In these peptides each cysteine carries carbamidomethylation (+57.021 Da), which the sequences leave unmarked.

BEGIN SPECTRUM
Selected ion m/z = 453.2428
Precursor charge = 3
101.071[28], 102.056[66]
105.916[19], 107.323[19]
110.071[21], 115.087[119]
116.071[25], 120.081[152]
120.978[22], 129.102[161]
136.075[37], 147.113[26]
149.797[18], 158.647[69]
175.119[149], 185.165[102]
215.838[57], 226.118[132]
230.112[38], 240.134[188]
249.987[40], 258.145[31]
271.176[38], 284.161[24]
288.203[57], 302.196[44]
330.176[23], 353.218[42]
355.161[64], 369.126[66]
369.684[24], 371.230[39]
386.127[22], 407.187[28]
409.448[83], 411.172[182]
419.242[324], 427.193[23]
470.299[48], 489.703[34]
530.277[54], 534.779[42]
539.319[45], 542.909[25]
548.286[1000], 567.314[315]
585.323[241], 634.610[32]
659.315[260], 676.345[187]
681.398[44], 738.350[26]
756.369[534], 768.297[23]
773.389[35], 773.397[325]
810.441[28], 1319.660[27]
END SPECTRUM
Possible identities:
1) EKLVDPQEMLR 0.99
Mods: none; Calculated monoisotopic mass: 1356.7071 Da; Bonds covered: 9 of 10; Source protein: NADPH:adrenodoxin oxidoreductase, mitochondrial (FDXR, P22570); Position in protein: 477-487; Precursor neutral mass: 1356.707 Da
Annotation: 175.119 y(1), 288.203 y(2), 419.242 y(3), 548.286 y(4), 676.345 y(5), 773.397 y(6), 258.145 b(2), 371.230 b(3), 470.299 b(4), 585.323 b(5), 810.441 b(7), 271.176 y(2)-NH3, 530.277 y(4)-H2O, 659.315 y(5)-NH3, 756.369 y(6)-NH3, 240.134 b(2)-H2O, 353.218 b(3)-H2O, 567.314 b(5)-H2O, 284.161 b(5)-H2O++, 102.056 a(1), 226.118 PQ internal, 355.161 PQE internal, 101.071 immonium Q

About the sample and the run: Source species: Homo sapiens. Sample conditions: strain: HCT116; material: cells; treatment: DSP crosslinking; extract: immunoprecipitation, on-bead tryptic digest. Proteolysis was carried out with trypsin. MS used: Q Exactive Plus. Note that fragments of known charge are reported as if singly charged.